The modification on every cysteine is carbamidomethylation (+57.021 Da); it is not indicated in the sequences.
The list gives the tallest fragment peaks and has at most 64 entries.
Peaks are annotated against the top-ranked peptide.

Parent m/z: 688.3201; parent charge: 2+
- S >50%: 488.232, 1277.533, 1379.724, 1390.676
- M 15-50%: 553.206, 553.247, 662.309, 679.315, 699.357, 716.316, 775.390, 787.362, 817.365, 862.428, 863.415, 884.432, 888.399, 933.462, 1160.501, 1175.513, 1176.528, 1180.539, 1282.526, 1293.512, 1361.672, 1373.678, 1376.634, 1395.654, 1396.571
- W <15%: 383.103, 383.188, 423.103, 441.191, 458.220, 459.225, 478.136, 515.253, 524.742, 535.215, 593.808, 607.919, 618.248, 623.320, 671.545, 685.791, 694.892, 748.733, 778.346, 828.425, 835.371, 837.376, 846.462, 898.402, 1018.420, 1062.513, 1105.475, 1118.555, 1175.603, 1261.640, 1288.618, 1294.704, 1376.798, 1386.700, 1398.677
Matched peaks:
488.232 → b4
679.315 → parent-H2O^2
817.365 → y6
835.371 → b7
888.399 → y7
Best hit: MWGLAEFHCPK
Confidence: 85%
Molecular formula: C63H90N16O15S2
Precursor error: +3.2 ppm
Bonds covered: 3 of 10
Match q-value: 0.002
Neutral mass: 1374.626 Da

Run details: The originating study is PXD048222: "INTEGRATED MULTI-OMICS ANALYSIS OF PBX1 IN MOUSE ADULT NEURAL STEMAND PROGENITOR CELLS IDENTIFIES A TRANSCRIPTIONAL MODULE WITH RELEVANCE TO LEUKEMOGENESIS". The sample analysed here came from Mus musculus. The sample was digested using trypsin. Spectrometer: timsTOF Pro 2. Fragment peaks have been charge-reduced to 1+ wherever their charge could be determined.